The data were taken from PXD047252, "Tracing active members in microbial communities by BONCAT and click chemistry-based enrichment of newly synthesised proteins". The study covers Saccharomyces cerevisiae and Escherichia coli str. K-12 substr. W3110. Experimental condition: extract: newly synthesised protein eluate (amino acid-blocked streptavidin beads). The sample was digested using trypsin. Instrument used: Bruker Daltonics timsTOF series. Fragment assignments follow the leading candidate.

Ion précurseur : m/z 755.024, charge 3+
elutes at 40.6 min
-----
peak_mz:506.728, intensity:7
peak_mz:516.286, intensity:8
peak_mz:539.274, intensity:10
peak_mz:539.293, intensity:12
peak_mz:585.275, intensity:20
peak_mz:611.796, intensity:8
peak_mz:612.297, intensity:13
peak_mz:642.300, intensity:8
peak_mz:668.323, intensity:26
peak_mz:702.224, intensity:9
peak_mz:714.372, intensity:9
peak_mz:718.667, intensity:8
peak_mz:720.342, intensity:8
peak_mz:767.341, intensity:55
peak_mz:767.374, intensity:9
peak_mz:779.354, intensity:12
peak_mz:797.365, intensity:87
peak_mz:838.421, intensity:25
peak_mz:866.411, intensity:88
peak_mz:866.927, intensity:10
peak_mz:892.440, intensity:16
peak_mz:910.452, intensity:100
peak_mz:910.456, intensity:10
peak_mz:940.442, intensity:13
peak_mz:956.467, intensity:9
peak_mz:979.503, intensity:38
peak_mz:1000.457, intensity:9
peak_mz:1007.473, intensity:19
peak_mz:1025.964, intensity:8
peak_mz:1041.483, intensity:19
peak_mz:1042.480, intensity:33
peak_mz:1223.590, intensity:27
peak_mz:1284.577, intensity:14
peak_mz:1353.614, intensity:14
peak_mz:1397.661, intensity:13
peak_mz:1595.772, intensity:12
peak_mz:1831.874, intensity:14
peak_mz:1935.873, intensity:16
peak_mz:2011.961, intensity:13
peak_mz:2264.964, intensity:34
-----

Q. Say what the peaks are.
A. {"y(5)": 539.27, "y(6) +E": 668.32, "y(7) +E": 797.37, "y(8) +L": 910.45, "y(9) +M": 1041.48, "y(10)++ +Q": 585.28, "y(11) +D": 1284.58, "y(12) +I": 1397.66, "b(6)": 767.34, "b(7) +V": 866.41, "b(8) +I": 979.50, "b(10)++ +DQ": 611.80, "b(11) +M": 1353.61, "b(13) +LE": 1595.77, "y(7)-H2O": 779.35, "y(8)-H2O": 892.44, "b(17)-H2O": 1935.87, "a(7)": 838.42}

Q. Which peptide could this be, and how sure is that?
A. FDRYNAVIDQMLEEGTAYK 0.99

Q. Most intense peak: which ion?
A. The ion observed at m/z 910.452 is y(8). It represents the last 8 residues (LEEGTAYK), charge 1+.

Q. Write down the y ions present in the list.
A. y5, y6, y7, y8, y9, y10, y11 and y12.

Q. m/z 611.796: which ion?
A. The ion b(10)++ accounts for m/z 611.796: the first 10 residues (FDRYNAVIDQ), charge 2+.